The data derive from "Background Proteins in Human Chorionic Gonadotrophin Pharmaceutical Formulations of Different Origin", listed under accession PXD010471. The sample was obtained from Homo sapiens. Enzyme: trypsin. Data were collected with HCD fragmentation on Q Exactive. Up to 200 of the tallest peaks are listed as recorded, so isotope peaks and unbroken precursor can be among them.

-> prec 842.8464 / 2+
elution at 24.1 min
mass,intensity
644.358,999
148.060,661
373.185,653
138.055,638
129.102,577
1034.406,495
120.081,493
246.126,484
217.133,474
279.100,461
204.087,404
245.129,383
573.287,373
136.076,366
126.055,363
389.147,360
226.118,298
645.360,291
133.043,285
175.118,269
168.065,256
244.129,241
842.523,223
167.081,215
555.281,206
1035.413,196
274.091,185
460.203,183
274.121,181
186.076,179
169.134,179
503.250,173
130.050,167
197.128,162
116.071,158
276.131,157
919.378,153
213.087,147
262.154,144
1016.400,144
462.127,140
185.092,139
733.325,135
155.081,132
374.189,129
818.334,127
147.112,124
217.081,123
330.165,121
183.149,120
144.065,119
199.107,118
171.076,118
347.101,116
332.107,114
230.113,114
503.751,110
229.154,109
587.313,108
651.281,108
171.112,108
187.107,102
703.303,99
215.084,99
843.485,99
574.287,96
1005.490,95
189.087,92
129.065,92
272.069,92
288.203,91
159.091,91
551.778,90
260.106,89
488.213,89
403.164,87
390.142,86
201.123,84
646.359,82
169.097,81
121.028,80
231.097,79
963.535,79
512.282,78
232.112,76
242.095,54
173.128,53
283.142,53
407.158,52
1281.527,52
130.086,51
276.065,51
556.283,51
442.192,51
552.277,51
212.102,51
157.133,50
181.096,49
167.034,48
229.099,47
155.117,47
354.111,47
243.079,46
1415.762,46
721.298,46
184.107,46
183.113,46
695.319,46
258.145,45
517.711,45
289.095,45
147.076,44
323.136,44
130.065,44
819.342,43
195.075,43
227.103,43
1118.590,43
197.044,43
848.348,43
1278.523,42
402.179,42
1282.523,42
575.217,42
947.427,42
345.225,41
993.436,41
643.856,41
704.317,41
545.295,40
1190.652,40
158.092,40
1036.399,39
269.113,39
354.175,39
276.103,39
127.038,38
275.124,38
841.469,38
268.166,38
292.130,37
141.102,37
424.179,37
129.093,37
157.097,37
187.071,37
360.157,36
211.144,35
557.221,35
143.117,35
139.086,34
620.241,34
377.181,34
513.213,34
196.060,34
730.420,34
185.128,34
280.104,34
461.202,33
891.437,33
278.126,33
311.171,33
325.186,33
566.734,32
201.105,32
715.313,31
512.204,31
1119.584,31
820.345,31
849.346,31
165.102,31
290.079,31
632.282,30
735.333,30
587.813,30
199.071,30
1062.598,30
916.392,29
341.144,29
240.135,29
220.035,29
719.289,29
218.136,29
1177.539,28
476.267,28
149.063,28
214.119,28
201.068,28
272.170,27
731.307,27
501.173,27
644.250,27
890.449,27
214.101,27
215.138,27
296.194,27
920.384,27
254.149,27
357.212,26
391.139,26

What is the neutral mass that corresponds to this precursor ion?
By the relation M = (m/z − 1.00728) × 2, M is 1683.678 Da.

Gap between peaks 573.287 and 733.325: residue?
Between the peaks lies a gap of 160.038, matching cysteine (C) with carbamidomethylation, for which the residue mass is 160.031.

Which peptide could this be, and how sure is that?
{"TDDKIC[+57.0215]DADPFQME": "99%"}

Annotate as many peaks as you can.
imm F (120.08), y1-H2O (130.05), imm C(cam) (133.04), y1 (148.06), y1 iso1 (149.06), a2 (189.09), b2-H2O (199.07), b2 (217.08), y2 (279.10), y2 iso1 (280.10), b3 (332.11), int. C[+57.0215]DA (347.10), int. DKI (357.21), int. DPF (360.16), int. PFQ (373.19), int. PFQ iso1 (374.19), y3-H2O (389.15), y3 (407.16), b4-H2O (442.19), b4 (460.20), b4 iso1 (461.20), int. C[+57.0215]DAD (462.13), int. DPFQ (488.21), b9^2+ (517.71), a5 (545.30), b5-H2O (555.28), b5-H2O iso1 (556.28), b5 (573.29), b5 iso1 (574.29), y5 (651.28), b6-H2O (715.31), b6 (733.33), a7 (820.35), b7 (848.35), b7 iso1 (849.35), b8 (919.38), b8 iso1 (920.38), b9-H2O (1016.40), b9 (1034.41), b9 iso1 (1035.41), b11 (1278.52)

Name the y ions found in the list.
y1, y2, y3 and y5.

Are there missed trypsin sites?
1 left uncut: after K4.

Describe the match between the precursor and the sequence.
The calculated m/z comes out at 842.8451, for an error of +1.5 ppm.

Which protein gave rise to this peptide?
Adhesion G protein-coupled receptor L1 (ADGRL1, O94910), residues 66 to 79; number of other genes with the same peptide: 1.